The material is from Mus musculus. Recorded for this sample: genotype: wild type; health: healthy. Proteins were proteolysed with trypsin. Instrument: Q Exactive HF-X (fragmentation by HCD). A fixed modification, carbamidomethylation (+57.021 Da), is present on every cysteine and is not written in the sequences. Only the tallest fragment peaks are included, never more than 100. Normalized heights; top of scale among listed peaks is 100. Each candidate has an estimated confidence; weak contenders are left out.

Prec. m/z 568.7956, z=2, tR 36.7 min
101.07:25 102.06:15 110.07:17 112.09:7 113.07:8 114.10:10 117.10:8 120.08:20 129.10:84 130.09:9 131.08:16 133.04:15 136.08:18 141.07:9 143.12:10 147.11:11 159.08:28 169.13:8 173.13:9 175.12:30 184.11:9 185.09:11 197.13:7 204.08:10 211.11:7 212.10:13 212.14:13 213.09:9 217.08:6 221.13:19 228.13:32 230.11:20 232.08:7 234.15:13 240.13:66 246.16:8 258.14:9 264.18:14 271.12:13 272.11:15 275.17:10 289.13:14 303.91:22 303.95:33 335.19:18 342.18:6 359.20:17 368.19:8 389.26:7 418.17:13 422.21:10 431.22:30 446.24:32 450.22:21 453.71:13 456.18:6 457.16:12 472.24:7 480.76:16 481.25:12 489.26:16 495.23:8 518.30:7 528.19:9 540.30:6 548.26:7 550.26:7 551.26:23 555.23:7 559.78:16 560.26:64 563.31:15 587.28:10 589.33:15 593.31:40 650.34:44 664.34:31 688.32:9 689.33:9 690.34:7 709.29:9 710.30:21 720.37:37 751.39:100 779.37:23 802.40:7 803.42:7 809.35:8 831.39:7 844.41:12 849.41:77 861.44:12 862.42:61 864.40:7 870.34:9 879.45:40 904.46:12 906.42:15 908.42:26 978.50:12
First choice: GTVQTSLDTSK
Conf.: very high
Competing matches: -
Modified residues: none | Formula: C46H81N13O20 | Precursor error: +4.0 ppm | Matched intensity: 36% | From protein: Perilipin-4 (Plin4, O88492) | Location: 1027-1037 | Taxon: Mus musculus | Measured neutral mass: 1135.577 Da | Residues whose order the peaks leave open: G1-T2
Fragment matches: 101.07 is Q immonium, 129.10 is y1-H2O, 130.09 is y1-NH3, 131.08 is a2, 141.07 is b2-H2O, 147.11 is y1, 159.08 is b2, 234.15 is y2, 240.13 is b3-H2O, 258.14 is b3, 335.19 is y3, 368.19 is b4-H2O, 431.22 is y8-H2O++, 450.22 is y4, 480.76 is y9-H2O++, 481.25 is y9-NH3++, 563.31 is y5, 650.34 is y6, 751.39 is y7, 802.40 is b8, 861.44 is y8-H2O, 862.42 is y8-NH3, 879.45 is y8
Likely interfering peptide: QTENAFSPSR/2 at m/z 568.77, with 175.12 is y1, 230.11 is b2, 359.20 is y3, 446.24 is y4, 593.31 is y5, 664.34 is y6